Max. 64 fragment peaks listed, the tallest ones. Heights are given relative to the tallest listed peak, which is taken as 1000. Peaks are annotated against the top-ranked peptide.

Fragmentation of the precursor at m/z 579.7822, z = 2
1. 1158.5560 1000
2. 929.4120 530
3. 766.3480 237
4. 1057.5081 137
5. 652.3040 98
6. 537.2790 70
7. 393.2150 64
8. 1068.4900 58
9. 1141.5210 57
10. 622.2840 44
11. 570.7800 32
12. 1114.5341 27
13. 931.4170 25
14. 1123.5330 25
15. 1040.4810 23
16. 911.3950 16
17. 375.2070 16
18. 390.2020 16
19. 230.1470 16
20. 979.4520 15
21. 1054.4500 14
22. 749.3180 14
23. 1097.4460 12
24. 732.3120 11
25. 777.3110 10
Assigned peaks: b(2) 230.15, b(3)-H2O 375.21, b(3) 393.22, y(4) 537.28, parent-H2O^2+ 570.78, b(5) 622.28, y(5) 652.30, y(6)-NH3 749.32, y(6) 766.35, y(7)-H2O 911.40, y(7) 929.41, y(8)-NH3 1040.48, y(8) 1057.51, parent 1158.56
Putative peptide: TKYNDFNTR (prob. 99%)
Molecular formula: C50H75N15O17
Calculated mass: 1157.5465 Da
Intensity explained: 89%
Observed mass: 1157.550 Da
Stretches of unproven order: F6-R9

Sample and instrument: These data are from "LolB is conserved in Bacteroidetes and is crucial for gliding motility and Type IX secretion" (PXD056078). Sample: Flavobacterium johnsoniae. Protease for the digest: trypsin. Spectra were acquired on timsTOF Pro.